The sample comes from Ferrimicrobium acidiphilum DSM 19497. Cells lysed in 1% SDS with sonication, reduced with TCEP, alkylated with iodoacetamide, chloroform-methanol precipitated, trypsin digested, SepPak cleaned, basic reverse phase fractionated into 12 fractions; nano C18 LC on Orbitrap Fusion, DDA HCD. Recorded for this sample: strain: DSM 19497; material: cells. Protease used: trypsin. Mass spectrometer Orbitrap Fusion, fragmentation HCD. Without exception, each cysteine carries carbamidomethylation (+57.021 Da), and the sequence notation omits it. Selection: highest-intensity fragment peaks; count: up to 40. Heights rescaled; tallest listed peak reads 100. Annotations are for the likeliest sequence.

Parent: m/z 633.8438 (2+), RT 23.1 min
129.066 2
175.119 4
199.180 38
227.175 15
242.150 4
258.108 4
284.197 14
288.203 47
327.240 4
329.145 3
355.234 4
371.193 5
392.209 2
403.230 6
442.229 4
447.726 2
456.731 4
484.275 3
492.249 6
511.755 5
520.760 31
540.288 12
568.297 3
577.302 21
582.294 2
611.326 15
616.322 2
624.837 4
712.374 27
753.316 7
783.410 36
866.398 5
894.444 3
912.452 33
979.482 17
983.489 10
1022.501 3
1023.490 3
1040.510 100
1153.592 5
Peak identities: y(1) +R = 175.119; y(2) +I = 288.203; y(3) +D = 403.230; y(4) +H = 540.288; y(5) +A = 611.326; y(6) +T = 712.374; y(7) +A = 783.410; y(7)++ = 392.209; y(8) +E = 912.452; y(8)++ = 456.731; y(9) +A = 983.489; y(9)++ = 492.249; y(10) +G = 1040.510; y(10)++ = 520.760; y(11) +L = 1153.592; y(11)++ = 577.302; b(2) +LL = 227.175; b(3) +G = 284.197; b(4) +A = 355.234; b(5) +E = 484.275; b(10) = 979.482; y(8)-H2O = 894.444; y(8)-H2O++ = 447.726; y(10)-H2O = 1022.501; y(10)-NH3 = 1023.490; y(10)-H2O++ = 511.755; y(11)-H2O++ = 568.297; a(2) = 199.180; a(4) = 327.240; p-H2O++ = 624.837; int GA = 129.066; int LGA = 242.150; int GAE = 258.108; int GAEA = 329.145; int LGAE = 371.193
Matches:
* LLGAEATAHDIR | very strong
Chemical formula: C54H91N17O18
Precursor error: +0.2 ppm
Intensity explained: 96%
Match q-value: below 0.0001
Source protein: UDP-N-acetylglucosamine 1-carboxyvinyltransferase (murA, A0A0D8FW83)
Residues whose order the peaks leave open: none